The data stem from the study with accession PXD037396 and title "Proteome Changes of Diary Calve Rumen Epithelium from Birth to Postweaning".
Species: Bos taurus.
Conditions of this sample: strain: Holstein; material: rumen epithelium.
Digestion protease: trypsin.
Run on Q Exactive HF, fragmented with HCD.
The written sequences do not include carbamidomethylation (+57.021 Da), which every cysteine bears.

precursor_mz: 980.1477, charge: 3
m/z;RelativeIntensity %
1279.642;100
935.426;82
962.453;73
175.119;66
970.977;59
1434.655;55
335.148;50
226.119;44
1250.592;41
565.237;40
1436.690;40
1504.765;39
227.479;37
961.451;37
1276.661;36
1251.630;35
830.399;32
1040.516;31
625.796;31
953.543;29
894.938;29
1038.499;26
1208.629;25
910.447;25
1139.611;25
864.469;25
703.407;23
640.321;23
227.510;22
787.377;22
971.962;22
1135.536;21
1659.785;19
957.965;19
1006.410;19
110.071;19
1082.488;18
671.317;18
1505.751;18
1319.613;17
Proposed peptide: LQGAPGPHPANPAAPGAPSPGAQAQLGMGHSP 0.60
Matched peaks:
1250.592: y_13
625.796: y_13^2+
1434.655: y_15
1659.785: y_18
830.399: y_18^2+
1040.516: b_11
1208.629: b_13
1279.642: b_14
640.321: b_14^2+
1504.765: b_17
1135.536: y_12-H2O
1319.613: y_14-H2O
1082.488: y_24-NH3^2+
226.119: int(GAP)
110.071: H immonium